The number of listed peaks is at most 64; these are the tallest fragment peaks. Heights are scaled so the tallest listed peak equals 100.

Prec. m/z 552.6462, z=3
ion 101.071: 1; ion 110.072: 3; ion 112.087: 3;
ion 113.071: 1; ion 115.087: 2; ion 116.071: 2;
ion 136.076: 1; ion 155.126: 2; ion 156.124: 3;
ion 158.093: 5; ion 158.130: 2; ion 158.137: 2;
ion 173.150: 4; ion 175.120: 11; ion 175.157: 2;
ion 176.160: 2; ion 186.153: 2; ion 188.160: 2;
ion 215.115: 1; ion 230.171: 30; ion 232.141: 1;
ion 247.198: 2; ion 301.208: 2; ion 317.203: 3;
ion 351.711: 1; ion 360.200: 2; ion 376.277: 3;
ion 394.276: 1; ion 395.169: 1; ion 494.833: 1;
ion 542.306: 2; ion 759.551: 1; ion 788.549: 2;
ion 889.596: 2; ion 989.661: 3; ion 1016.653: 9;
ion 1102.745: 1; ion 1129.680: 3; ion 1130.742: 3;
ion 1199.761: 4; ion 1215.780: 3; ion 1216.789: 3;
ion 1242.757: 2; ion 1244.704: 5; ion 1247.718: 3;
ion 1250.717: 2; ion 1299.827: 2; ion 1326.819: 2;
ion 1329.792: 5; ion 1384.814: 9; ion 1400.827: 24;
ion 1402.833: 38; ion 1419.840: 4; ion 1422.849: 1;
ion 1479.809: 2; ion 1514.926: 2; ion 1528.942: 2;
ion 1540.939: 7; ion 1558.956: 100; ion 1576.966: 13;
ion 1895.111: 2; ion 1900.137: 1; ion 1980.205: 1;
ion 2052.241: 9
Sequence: [TMT6plex]-SLK[TMT6plex]TQLS[Phospho]QGR
Assignment confidence: 0.90
Modified residues: a TMT 6/10/11-plex tag on the N-terminus, a TMT 6/10/11-plex tag on K3 and phosphorylation on S7 | Chemical formula: C62[13C]8H125N18[15N]2O23P | Error: -0.3 ppm | Protein: Protein LSM14 homolog A (LSM14A, Q8ND56) | Location: 172-181 | Taxon: Homo sapiens | Precursor neutral mass: 1654.917 Da
Ion assignments:
immonium Q 101.071
immonium R-NH3 112.087
y1-NH3 158.093
y1 175.120
y2-NH3 215.115
tag ion 230.171
y2 232.141
b1 317.203
y3 360.200
b3++ 394.276
y5-H3PO4 542.306
a3 759.551
b5 1016.653
b8-H3PO4 1326.819

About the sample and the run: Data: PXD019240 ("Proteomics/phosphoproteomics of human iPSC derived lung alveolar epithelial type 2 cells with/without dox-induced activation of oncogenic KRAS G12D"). Sample organism: Homo sapiens. Sample conditions: strain: iPSC line with NKX2-1 GFP and SFTPC tdTomato reporters; material: iPSC-derived alveolar epithelial type 2 cells; genotype: doxycycline-inducible KRAS G12D in AAVS1; extract: phosphopeptide enrichment; tmt mix: doxycycline vs vehicle. Enzyme used for proteolysis: trypsin. Instrument | Q Exactive HF-X. Fragments with a clear isotope pattern were recalculated as singly charged ions.